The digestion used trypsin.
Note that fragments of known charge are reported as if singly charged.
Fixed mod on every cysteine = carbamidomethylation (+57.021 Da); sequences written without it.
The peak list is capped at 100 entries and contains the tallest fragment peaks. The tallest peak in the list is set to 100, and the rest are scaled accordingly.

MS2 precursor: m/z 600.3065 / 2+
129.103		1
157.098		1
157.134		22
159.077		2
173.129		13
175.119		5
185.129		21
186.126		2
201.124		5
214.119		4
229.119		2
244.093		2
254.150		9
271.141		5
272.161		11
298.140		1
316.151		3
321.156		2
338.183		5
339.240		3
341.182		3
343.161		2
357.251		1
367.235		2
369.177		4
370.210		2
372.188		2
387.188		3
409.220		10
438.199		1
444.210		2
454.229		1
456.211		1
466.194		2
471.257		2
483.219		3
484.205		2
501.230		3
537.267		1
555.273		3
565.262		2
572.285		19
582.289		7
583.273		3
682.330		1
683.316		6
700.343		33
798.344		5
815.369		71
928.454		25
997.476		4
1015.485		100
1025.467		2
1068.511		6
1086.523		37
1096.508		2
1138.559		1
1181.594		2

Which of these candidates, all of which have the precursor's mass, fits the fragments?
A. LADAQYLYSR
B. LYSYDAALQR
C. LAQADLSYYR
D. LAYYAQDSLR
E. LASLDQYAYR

E - LASLDQYAYR. Series b and y, matched ions: 4 for A, 2 for B, 6 for C, 5 for D and 11 for E.

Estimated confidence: 0.99
Explained peaks: a2 at 157.134; AS internal at 159.077; SL-CO internal at 173.129; y1 at 175.119; b2 at 185.129; SL internal at 201.124; LD internal at 229.119; DQ internal at 244.093; b3-H2O at 254.150; b3 at 272.161; SLD-H2O internal at 298.140; SLD internal at 316.151; y2-NH3 at 321.156; y2 at 338.183; b4-H2O at 367.235; ASLD internal at 387.188; y3 at 409.220; SLDQ internal at 444.210; y4 at 572.285; y5-NH3 at 683.316; y5 at 700.343; y6-NH3 at 798.344; y6 at 815.369; y7 at 928.454; y8-H2O at 997.476; y8 at 1015.485; y9-H2O at 1068.511; y9 at 1086.523